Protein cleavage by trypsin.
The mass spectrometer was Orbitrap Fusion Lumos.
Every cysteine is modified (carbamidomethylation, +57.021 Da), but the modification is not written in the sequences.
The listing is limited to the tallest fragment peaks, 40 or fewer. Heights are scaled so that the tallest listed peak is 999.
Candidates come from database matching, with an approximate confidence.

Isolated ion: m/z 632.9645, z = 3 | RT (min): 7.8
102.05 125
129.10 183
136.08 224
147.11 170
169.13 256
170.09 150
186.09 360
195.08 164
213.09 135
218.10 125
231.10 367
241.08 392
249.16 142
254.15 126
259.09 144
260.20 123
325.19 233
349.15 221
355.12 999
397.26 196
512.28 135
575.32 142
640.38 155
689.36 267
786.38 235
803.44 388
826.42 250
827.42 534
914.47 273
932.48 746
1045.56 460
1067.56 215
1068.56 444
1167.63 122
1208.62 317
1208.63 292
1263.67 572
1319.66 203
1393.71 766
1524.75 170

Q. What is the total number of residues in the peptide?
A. The peptide is 15 residues long.

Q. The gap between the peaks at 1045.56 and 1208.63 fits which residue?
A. The residue matching the gap of 163.07 is tyrosine (Y), residue mass 163.06.

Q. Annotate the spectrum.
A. y1 +K = 147.11; y2 +I = 260.20; y3 +H = 397.26; y4 +D = 512.28; y5 +K = 640.38; y6 +Y = 803.44; y7 +E = 932.48; y8 +I = 1045.56; y9 +Y = 1208.63; y11 +GQ = 1393.71; y12 +M = 1524.75; b2 +EE = 259.09; y1-H2O = 129.10; y7-H2O = 914.47; y10-NH3 = 1319.66; b2-H2O = 241.08; b3-H2O = 355.12; a1 = 102.05; a2 = 231.10; int(GQ) = 186.09; int(GQY) = 349.15; Y immonium = 136.08

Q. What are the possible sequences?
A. EENMGQYIEYKDHIK
Confidence: 99%

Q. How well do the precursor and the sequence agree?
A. The theoretical m/z is 632.9647, which gives an error of -0.4 ppm.